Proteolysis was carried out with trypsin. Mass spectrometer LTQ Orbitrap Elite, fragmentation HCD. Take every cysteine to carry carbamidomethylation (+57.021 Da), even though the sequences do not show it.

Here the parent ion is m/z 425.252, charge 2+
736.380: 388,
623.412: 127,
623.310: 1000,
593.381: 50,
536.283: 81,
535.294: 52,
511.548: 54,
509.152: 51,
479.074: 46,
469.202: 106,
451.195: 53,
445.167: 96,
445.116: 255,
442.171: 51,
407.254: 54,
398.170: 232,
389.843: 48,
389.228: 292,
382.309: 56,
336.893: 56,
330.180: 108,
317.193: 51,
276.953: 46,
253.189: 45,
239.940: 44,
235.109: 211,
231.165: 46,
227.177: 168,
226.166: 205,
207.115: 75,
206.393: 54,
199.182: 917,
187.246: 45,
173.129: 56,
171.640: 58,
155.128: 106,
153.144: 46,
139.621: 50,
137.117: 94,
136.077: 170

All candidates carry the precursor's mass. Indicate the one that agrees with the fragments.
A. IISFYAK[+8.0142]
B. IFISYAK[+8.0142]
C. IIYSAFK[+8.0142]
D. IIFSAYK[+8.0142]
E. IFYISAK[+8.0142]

Answer: A

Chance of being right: 99%
Annotation: 155.128 (y1), 226.166 (y2), 389.228 (y3), 536.283 (y4), 623.310 (y5), 227.177 (b2), 137.117 (y1-H2O), 199.182 (a2), 207.115 (int(SF-CO)), 235.109 (int(SF)), 398.170 (int(SFY)), 469.202 (int(SFYA)), 136.077 (immonium Y)